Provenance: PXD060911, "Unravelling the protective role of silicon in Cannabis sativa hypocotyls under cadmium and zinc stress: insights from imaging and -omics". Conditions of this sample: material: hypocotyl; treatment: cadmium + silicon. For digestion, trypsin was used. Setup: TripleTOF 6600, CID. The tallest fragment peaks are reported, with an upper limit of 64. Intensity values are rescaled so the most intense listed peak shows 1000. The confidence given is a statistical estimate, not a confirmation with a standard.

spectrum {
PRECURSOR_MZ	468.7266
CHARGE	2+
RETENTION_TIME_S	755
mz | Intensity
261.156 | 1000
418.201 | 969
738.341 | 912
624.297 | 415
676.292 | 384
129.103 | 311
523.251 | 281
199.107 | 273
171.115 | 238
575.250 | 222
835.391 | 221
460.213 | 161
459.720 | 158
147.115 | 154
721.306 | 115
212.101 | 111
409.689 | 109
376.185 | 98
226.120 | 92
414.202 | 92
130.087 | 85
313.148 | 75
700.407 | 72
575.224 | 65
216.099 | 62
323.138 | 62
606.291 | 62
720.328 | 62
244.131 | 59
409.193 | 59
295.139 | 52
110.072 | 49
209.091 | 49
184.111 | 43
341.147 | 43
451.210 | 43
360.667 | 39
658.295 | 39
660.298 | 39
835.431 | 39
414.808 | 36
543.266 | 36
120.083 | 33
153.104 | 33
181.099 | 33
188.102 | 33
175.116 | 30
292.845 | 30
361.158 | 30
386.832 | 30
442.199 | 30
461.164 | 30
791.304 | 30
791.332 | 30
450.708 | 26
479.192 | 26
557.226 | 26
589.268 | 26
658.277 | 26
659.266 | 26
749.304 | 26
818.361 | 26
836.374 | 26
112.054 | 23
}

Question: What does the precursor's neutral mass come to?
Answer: 935.439 Da, calculated as (m/z − 1.00728) × 2.

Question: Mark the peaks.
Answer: 147.115 y1; 261.156 y2; 376.185 y3; 523.251 y4; 624.297 y5; 738.341 y6; 835.391 y7; 418.201 y7^2+; 199.107 b2; 313.148 b3; 414.202 b4; 676.292 b6; 129.103 y1-H2O; 130.087 y1-NH3; 244.131 y2-NH3; 606.291 y5-H2O; 720.328 y6-H2O; 721.306 y6-NH3; 360.667 y6-H2O^2+; 361.158 y6-NH3^2+; 818.361 y7-NH3; 409.193 y7-H2O^2+; 409.689 y7-NH3^2+; 181.099 b2-H2O; 295.139 b3-H2O; 543.266 b5-H2O; 658.277 b6-H2O; 659.266 b6-NH3; 171.115 a2; 459.720 precursor-H2O^2+; 460.213 precursor-NH3^2+; 188.102 NT-CO internal; 212.101 PN internal; 216.099 NT internal; 575.250 PNTFD internal; 120.083 Imm-F

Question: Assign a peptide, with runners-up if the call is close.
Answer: TPNTFDNK (confidence 99%)

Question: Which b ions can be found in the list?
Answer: b2, b3, b4 and b6.

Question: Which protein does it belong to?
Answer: peroxidase (G4B88_014973, A0A7J6F093), residues 127 to 134 (not unique: other genes encoding it, 3).

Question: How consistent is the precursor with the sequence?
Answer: That is an error of +4.0 ppm, since the calculated m/z is 468.7247.

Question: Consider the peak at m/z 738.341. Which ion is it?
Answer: The peak at m/z 738.341 belongs to y6, i.e. the last 6 residues (NTFDNK), charge 1+.